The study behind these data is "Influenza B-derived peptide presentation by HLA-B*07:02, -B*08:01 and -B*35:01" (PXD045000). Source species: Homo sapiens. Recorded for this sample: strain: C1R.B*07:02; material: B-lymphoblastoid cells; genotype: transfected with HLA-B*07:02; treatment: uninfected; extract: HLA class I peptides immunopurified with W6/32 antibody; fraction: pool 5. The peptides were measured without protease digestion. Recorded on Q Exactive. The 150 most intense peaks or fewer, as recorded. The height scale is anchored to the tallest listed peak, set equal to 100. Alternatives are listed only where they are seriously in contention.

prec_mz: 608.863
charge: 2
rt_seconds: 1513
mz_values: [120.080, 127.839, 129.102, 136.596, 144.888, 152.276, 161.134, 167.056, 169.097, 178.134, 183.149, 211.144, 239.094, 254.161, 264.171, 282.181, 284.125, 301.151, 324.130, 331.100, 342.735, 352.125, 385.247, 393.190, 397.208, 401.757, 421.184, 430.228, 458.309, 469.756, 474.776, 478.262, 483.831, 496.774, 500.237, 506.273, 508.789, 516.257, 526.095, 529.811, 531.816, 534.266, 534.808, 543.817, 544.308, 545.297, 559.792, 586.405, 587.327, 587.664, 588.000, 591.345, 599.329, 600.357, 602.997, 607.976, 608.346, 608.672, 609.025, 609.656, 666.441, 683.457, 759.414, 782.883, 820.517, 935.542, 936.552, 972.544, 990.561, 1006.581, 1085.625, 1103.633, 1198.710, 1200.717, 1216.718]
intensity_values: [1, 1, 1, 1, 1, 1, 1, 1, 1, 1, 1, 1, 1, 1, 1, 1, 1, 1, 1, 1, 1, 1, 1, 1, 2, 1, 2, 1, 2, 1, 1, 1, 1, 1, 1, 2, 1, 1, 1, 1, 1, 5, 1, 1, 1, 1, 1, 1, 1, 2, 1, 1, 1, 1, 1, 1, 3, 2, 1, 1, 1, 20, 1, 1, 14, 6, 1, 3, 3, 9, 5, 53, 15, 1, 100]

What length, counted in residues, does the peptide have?
11 amino acid residues.

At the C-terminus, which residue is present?
That is leucine or isoleucine (L/I).

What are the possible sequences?
* LPADHPKGRLL (near certain)

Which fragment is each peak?
m/z 169.097: PA internal
m/z 183.149: a2
m/z 211.144: b2
m/z 264.171: b3-18
m/z 282.181: b3
m/z 284.125: PAD internal
m/z 324.130: ADH internal
m/z 397.208: b4
m/z 421.184: PADH internal
m/z 458.309: y4
m/z 478.262: b9-17^2+
m/z 506.273: a5
m/z 516.257: b5-18
m/z 534.266: b5
m/z 586.405: y5
m/z 683.457: y6
m/z 759.414: b7
m/z 820.517: y7
m/z 935.542: y8
m/z 936.552: y8 isotope
m/z 972.544: b9
m/z 1006.581: y9
m/z 1085.625: b10
m/z 1103.633: y10
m/z 1216.718: parent

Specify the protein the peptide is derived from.
Serine/threonine-protein kinase N1 (PKN1, Q16512), residues 278 to 288.